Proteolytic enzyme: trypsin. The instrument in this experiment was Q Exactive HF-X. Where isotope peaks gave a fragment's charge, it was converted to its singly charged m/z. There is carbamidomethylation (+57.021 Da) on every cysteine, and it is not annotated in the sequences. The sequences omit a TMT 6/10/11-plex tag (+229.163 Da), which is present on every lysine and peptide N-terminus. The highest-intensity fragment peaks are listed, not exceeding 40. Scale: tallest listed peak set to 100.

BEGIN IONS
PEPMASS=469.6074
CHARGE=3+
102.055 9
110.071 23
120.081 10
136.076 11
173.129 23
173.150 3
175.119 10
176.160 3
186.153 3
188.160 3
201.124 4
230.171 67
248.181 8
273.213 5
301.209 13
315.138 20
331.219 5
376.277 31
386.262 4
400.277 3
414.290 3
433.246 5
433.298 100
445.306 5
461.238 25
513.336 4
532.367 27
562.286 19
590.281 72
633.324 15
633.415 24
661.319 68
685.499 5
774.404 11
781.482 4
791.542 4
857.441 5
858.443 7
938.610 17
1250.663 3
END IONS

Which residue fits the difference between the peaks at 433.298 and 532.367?
The distance between the peaks is 99.069, which fits the residue mass of valine (V), 99.068.

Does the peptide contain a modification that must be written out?
No, there is none to report.

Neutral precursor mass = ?
Computed: 1405.800 Da. Method: (m/z − 1.00728) × 3.

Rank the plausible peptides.
ACEAITVGK (very high)

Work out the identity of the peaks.
- Imm-E, 102.06
- internal-TV-CO, 173.13
- internal-TV, 201.12
- tag ion, 230.17
- a1, 273.21
- b1, 301.21
- y1, 376.28
- a2, 433.25
- y2, 433.30
- b2, 461.24
- y3, 532.37
- a3, 562.29
- b3, 590.28
- a4, 633.32
- y4, 633.42
- b4, 661.32
- b5, 774.40
- b6-H2O, 857.44